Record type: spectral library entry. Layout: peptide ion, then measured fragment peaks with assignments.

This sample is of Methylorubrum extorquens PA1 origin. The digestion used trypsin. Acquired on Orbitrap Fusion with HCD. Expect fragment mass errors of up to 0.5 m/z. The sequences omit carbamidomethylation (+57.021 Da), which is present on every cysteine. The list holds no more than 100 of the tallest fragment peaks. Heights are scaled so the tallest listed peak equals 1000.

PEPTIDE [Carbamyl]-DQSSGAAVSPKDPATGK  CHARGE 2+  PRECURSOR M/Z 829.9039
mass=128.2, height=68; mass=129.2, height=68 <y1-H2O>; mass=130.2, height=141 <y1-NH3>; mass=147.1, height=62 <y1>
mass=175.2, height=115; mass=204.1, height=64 <y2>; mass=226.2, height=109; mass=286.3, height=90
mass=287.0, height=311 <b2>; mass=305.1, height=203 <y3>; mass=311.2, height=60; mass=369.1, height=71
mass=374.0, height=189 <b3>; mass=414.0, height=82; mass=443.2, height=107 <b4-H2O>; mass=455.1, height=166
mass=457.4, height=112; mass=473.2, height=1000 <y5>; mass=474.4, height=137 <y5 iso1>; mass=483.2, height=61
mass=488.2, height=59; mass=500.1, height=430 <b5-H2O or y10^2>; mass=518.2, height=102 <b5>; mass=525.8, height=111
mass=533.8, height=110; mass=536.0, height=70 <y11^2>; mass=544.4, height=60; mass=566.8, height=88
mass=568.7, height=68; mass=571.3, height=62; mass=573.3, height=87; mass=583.6, height=84
mass=588.6, height=210; mass=589.4, height=158; mass=598.1, height=78; mass=599.8, height=356 <y13^2>
mass=616.5, height=71; mass=617.5, height=68; mass=640.4, height=75; mass=643.8, height=131
mass=649.1, height=60; mass=652.3, height=64; mass=660.3, height=300 <b7>; mass=661.1, height=63 <b7 iso1>
mass=667.1, height=114; mass=674.9, height=98; mass=678.5, height=261; mass=679.7, height=67
mass=682.3, height=91; mass=683.5, height=106; mass=686.1, height=68; mass=687.0, height=124 <y15^2>
mass=695.9, height=73; mass=699.2, height=121; mass=716.5, height=92 <y7>; mass=719.7, height=95
mass=733.4, height=140; mass=739.4, height=78; mass=742.1, height=225; mass=751.2, height=230 <y16^2>
mass=754.5, height=660; mass=755.6, height=126; mass=759.6, height=78 <b8>; mass=765.9, height=86
mass=795.4, height=102 <y8-H2O>; mass=799.8, height=88; mass=800.5, height=76; mass=808.1, height=897
mass=808.9, height=279; mass=811.6, height=101; mass=812.5, height=90; mass=813.5, height=533 <y8>
mass=814.5, height=144 <y8 iso1>; mass=821.4, height=506 <precursor-H2O^2>; mass=822.0, height=118; mass=824.1, height=123
mass=834.3, height=61; mass=842.9, height=106; mass=845.7, height=61; mass=882.4, height=74 <y9-H2O>
mass=900.7, height=494 <y9>; mass=901.5, height=172 <y9 iso1>; mass=905.5, height=635; mass=906.4, height=213
mass=930.1, height=61; mass=980.5, height=86; mass=999.6, height=173 <y10>; mass=1000.8, height=96
mass=1070.6, height=298 <y11>; mass=1071.7, height=110 <y11 iso1>; mass=1143.5, height=72; mass=1169.5, height=68 <b12-NH3>
mass=1186.7, height=247 <b12>; mass=1187.5, height=252; mass=1198.7, height=201 <y13>; mass=1199.7, height=96 <y13 iso1>
mass=1285.8, height=59 <y14>; mass=1355.7, height=108 <y15-NH3>; mass=1373.9, height=101; mass=1412.8, height=84
Confidence: 85%